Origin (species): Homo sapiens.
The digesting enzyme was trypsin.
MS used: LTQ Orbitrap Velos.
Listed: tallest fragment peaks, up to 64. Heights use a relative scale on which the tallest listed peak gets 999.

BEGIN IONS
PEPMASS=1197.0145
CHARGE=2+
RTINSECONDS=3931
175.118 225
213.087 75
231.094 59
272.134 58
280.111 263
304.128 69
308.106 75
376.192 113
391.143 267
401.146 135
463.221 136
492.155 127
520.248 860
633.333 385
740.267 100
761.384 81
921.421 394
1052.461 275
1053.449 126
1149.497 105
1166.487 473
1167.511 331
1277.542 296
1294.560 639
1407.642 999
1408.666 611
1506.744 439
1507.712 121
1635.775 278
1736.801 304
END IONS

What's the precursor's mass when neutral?
Applying (m/z − 1.00728) × 2 yields 2392.014 Da.

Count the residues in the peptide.
20 residues in total.

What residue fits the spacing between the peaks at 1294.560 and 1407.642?
A difference of 113.082 is observed; it matches leucine or isoleucine (L/I), residue mass 113.084.

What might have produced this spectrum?
EGYC[+57.0215]FTEVLQNMC[+57.0215]QIGSSNR (confidence 99%)

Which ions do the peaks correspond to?
mz,ion
1407.642,y(12)
520.248,y(5)
1294.560,y(11)
1166.487,y(10)
921.421,y(8)
633.333,y(6)
1736.801,y(15)
1277.542,y(11)-NH3
1635.775,y(14)
1052.461,y(9)
280.111,C[+57.0215]F-CO internal
175.118,y(1)
463.221,y(4)
492.155,b(4)-H2O
376.192,y(3)
1149.497,y(10)-NH3
740.267,b(6)-H2O
761.384,y(7)
308.106,C[+57.0215]F internal
272.134,y(2)-NH3

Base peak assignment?
m/z 1407.642 is y(12): the last 12 residues (LQNMCQIGSSNR), charge 1+.

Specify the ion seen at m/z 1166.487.
You are looking at y(10) at m/z 1166.487, which corresponds to the last 10 residues (NMCQIGSSNR), charge 1+.

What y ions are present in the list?
y1, y3, y4, y5, y6, y7, y8, y9, y10, y11, y12, y14 and y15.

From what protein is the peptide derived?
Fibrillin-1 (FBN1, P35555), residues 2336 to 2355.